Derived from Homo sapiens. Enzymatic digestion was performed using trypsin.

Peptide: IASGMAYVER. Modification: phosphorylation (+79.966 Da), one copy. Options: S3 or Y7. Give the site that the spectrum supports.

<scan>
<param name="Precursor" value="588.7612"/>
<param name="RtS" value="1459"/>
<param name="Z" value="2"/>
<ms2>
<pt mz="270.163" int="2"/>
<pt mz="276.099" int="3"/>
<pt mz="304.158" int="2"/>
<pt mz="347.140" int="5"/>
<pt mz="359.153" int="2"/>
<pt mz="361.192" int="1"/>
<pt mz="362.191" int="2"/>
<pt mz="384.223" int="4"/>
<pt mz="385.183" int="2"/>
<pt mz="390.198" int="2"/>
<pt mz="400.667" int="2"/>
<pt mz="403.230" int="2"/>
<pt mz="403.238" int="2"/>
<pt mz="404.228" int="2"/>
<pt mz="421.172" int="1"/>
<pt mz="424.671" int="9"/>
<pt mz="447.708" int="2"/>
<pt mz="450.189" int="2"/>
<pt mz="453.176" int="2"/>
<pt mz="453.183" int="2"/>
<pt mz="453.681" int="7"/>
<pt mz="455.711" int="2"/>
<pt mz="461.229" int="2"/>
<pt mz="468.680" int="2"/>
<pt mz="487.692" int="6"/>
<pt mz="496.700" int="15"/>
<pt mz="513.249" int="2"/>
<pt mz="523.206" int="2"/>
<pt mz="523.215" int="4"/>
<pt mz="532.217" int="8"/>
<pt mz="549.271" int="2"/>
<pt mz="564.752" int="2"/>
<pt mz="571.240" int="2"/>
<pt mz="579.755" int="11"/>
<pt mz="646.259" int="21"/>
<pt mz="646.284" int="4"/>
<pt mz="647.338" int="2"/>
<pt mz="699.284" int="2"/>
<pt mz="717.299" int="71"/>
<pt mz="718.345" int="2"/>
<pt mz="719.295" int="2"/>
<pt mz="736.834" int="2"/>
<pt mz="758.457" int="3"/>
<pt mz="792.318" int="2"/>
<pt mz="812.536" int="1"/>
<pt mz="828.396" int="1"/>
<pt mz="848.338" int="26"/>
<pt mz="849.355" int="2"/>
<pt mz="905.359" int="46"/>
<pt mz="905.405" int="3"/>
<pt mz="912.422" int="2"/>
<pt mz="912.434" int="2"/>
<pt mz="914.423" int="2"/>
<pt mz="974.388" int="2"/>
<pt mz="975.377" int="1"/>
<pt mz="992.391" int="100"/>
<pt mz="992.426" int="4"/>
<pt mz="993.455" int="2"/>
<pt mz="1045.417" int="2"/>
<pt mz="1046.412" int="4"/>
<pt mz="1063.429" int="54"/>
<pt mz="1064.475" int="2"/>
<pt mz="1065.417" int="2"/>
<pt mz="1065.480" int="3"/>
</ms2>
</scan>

A fit to y5 at 717.299, y6 at 848.338 and y7 at 905.359 is obtained with Y7 and not with S3. Y7 bears the modification, and the peptide is IASGMAY(ph)VER.

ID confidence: 0.99
Annotated peaks:
ion	m/z
internal SGM	276.10
y2	304.16
internal ASGM	347.14
y5++	359.15
y3	403.23
y6++	424.67
y7++	453.18
y8-H2O++	487.69
y8++	496.70
b6-H2O	513.25
y9-H2O++	523.22
y9++	532.22
precursor-H2O++	579.76
y4	646.26
y5-H2O	699.28
y5	717.30
y6	848.34
y7	905.36
y8-H2O	974.39
y8	992.39
y9-H2O	1045.42
y9-NH3	1046.41
y9	1063.43